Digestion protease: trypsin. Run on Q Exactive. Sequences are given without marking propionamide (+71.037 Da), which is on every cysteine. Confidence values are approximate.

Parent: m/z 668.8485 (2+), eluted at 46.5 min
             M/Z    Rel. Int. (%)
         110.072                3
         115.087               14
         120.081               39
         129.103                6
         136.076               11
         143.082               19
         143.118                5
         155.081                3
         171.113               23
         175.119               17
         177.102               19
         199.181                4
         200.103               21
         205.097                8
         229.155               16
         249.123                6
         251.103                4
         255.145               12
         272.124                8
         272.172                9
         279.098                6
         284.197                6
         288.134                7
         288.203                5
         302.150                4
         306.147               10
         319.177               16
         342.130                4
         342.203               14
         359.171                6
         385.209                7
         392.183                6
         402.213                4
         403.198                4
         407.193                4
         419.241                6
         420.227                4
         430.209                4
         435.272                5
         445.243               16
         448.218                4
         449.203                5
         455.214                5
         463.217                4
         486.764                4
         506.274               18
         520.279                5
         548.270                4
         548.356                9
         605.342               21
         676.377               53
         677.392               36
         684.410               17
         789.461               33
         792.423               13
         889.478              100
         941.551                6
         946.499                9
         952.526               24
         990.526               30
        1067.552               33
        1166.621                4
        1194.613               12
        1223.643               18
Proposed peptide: AAGFTPDELFIR
Estimated confidence: 0.99
Alternative assignments: n/a
Calculated monoisotopic mass: 1335.6823 Da; Precursor mass error: +0.1 ppm; Observed mass: 1335.682 Da; Order taken from the database: none
Assigned peaks:
- 115.087: a2
- 120.081: imm. F
- 143.082: b2
- 175.119: y1
- 177.102: int(GF-CO)
- 200.103: b3
- 205.097: int(GF)
- 249.123: int(FT)
- 288.134: int(GFT-H2O)
- 288.203: y2
- 306.147: int(GFT)
- 342.130: int(PDE)
- 403.198: int(GFTP)
- 420.227: a5
- 430.209: b5-H2O
- 435.272: y3
- 445.243: y7 2+
- 448.218: b5
- 455.214: int(PDEL)
- 486.764: y8-H2O 2+
- 548.356: y4
- 677.392: y5
- 792.423: y6
- 889.478: y7
- 990.526: y8
- 1194.613: y10
Apparently also in the isolation window: IGVDYLAVSFPR, charge 2, m/z 668.87; its peaks: b2 171.113, y2 272.172, b4 385.209, y3 419.241, y4 506.274, b5 548.270, y5 605.342, y6 676.377, y7 789.461, y8 952.526, y9 1067.552, y10 1166.621, y11 1223.643